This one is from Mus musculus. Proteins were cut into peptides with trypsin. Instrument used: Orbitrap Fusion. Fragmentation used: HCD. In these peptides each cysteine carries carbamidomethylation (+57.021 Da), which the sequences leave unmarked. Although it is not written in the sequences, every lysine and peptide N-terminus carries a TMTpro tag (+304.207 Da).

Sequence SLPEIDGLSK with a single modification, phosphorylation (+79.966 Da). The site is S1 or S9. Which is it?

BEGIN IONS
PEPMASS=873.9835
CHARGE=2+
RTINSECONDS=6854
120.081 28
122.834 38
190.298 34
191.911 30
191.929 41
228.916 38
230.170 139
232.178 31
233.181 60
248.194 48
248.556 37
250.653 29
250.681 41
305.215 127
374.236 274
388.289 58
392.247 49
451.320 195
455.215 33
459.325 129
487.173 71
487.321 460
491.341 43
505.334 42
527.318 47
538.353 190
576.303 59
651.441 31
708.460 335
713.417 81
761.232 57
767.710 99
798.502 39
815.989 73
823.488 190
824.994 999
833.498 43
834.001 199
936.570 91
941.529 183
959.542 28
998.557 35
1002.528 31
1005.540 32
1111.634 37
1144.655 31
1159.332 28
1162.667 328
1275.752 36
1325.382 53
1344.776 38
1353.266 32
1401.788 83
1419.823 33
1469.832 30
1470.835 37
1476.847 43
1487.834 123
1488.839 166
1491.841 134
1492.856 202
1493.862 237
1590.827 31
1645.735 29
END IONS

The ion evidence from y2 at 538.353, y4 at 708.460 and y8 at 1162.667 matches a modified S1 and not a modification on S9. The modification resides on S1; written in full, S[Phospho]LPEIDGLSK.

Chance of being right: 99%
Explained peaks:
305.215  cleaved tag
451.320  y1
455.215  int. PEID
487.321  b2-H3PO4
538.353  y2
651.441  y3
708.460  y4
713.417  b4-H3PO4
823.488  y5
824.994  p-H3PO4++
936.570  y6
941.529  b6-H3PO4
998.557  b7-H3PO4
1111.634  b8-H3PO4
1144.655  y8-H2O
1162.667  y8
1275.752  y9